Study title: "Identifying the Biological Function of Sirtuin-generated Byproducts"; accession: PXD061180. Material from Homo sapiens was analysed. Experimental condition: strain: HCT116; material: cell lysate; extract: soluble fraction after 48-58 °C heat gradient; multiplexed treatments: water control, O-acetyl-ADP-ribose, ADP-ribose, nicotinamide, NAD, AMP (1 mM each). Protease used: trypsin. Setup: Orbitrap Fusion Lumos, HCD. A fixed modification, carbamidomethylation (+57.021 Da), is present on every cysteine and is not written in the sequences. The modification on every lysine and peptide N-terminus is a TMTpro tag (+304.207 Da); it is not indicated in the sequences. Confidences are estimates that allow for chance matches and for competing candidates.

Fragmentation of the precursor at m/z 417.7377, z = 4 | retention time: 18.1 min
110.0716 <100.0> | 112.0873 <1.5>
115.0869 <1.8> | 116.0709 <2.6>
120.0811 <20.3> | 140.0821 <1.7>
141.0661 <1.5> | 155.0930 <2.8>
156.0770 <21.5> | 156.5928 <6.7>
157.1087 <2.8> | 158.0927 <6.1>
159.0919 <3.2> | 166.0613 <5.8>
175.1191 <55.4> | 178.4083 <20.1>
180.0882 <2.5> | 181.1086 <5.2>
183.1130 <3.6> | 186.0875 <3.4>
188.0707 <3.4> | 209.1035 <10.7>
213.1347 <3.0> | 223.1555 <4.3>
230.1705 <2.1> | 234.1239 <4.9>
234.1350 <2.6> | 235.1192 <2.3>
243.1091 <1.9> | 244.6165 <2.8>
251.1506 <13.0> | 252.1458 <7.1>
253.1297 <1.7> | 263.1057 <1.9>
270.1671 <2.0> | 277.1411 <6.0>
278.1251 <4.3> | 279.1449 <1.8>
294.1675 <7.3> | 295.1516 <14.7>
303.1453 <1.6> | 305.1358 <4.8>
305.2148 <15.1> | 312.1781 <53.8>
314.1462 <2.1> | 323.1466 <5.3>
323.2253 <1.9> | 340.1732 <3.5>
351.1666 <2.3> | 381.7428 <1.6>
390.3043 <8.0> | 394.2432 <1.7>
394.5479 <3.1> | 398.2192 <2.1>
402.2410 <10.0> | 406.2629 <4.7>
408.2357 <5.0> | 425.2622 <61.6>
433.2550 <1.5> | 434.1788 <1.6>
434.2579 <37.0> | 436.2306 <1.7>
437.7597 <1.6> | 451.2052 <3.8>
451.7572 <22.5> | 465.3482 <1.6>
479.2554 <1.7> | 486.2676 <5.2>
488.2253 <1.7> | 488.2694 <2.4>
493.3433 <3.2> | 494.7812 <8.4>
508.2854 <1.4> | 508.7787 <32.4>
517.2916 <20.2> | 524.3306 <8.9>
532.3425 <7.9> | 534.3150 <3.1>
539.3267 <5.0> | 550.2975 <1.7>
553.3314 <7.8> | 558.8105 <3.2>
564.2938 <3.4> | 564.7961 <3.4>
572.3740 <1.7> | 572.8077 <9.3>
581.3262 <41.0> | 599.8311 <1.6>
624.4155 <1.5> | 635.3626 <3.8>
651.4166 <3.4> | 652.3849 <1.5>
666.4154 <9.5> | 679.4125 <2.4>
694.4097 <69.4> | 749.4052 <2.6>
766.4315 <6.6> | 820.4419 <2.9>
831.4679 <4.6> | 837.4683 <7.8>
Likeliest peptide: EFLHANQVIHR, 0.99
PTMs: only the fixed ones | Molecular formula: C69[13C]7H119N21[15N]2O19 | Calculated monoisotopic mass: 1666.9228 Da | Mass error: -0.7 ppm | Bond coverage: 10 of 10 | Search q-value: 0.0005 | Taxon: Homo sapiens | Neutral mass: 1666.922 Da | Residues whose order the peaks leave open: none
Marked peaks:
immonium H: 110.0716
immonium R-NH3: 112.0873
immonium F: 120.0811
y(2)++: 156.5928
y(1)-H2O: 157.1087
y(1)-NH3: 158.0927
y(1): 175.1191
int HA-CO: 181.1086
int AN: 186.0875
int HA: 209.1035
y(3)++: 213.1347
int LH-CO: 223.1555
int NQ: 243.1091
int LH: 251.1506
y(2)-H2O: 294.1675
y(2)-NH3: 295.1516
intact tag: 305.2148
y(2): 312.1781
int ANQ: 314.1462
int HAN: 323.1466
int FLH: 398.2192
a(1): 406.2629
y(3)-NH3: 408.2357
y(3): 425.2622
b(1): 434.2579
int LHAN: 436.2306
int HANQ: 451.2052
b(5)++: 451.7572
y(8)-NH3++: 479.2554
b(6)++: 508.7787
y(4): 524.3306
a(2): 553.3314
b(7)-NH3++: 564.2938
b(7)-NH3++ M+1: 564.7961
b(7)++: 572.8077
b(2): 581.3262
y(5)-NH3: 635.3626
y(5): 652.3849
a(3): 666.4154
b(3): 694.4097
y(6)-NH3: 749.4052
y(6): 766.4315
y(7)-NH3: 820.4419
b(4): 831.4679
y(7): 837.4683